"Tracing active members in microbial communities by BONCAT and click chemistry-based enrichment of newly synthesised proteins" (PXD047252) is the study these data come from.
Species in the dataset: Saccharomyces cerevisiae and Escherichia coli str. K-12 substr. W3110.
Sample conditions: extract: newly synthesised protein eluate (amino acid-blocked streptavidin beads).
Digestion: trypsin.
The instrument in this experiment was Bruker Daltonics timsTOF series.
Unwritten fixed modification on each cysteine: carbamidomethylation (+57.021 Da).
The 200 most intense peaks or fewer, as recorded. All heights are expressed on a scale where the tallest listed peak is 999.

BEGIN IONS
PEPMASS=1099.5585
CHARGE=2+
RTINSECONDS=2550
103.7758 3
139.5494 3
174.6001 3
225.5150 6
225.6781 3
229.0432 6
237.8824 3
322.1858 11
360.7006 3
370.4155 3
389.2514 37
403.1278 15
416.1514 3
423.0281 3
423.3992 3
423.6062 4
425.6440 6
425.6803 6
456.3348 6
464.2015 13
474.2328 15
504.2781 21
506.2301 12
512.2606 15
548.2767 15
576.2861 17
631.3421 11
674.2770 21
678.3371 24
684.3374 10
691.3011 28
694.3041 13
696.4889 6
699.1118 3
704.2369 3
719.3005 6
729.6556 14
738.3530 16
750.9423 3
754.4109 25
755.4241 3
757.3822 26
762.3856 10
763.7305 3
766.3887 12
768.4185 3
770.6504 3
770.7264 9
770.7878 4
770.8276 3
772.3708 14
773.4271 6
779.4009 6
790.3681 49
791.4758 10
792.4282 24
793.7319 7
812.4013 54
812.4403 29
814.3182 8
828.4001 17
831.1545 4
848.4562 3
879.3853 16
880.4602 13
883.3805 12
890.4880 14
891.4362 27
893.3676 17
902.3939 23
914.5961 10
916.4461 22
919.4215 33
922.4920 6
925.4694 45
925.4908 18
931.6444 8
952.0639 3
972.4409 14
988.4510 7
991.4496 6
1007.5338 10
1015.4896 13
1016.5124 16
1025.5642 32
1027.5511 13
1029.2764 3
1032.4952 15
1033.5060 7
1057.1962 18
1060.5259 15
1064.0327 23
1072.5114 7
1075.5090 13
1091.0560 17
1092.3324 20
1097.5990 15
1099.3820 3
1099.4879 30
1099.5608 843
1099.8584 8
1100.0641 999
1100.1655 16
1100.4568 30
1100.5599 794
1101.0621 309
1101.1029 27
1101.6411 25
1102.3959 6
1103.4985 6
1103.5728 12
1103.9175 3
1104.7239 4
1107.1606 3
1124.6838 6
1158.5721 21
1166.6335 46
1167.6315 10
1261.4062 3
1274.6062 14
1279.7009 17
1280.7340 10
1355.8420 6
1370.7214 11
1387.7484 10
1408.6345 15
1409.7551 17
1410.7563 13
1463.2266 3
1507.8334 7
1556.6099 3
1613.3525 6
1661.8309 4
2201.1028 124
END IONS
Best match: ANYGGLDVEIAAVIGNHDTLR (prob. 99%)
PTMs: none
Chemical formula: C95H152N28O32
Monoisotopic mass: 2197.1127 Da
Precursor mass error: -4.7 ppm
Intensity explained: 74%
Bonds covered: 10 of 20
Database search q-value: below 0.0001
From protein: Formyltetrahydrofolate deformylase (purU, P37051)
Position in protein: 105-125
Neutral mass: 2197.102 Da
Annotated peaks: 389.2514 = y3+, 504.2781 = y4+, 576.2861 = b6+, 631.3421 = y12-H2O++, 674.2770 = b7-NH3+, 691.3011 = b7+, 738.3530 = y6-NH3+, 754.4109 = y14++, 772.3708 = b8-H2O+, 790.3681 = b8+, 812.4013 = y7+, 902.3939 = b9-NH3+, 919.4215 = b9+, 925.4908 = y8+, 1007.5338 = y9-NH3+, 1015.4896 = b10-NH3+, 1032.4952 = b10+, 1033.5060 = b10+ iso1, 1064.0327 = y20++, 1091.0560 = prec-NH3++, 1099.5608 = prec++, 1100.0641 = prec++ iso1, 1100.5599 = prec++ iso2, 1101.0621 = prec++ iso3, 1166.6335 = y11+, 1167.6315 = y11+ iso1, 1279.7009 = y12+, 1507.8334 = y14+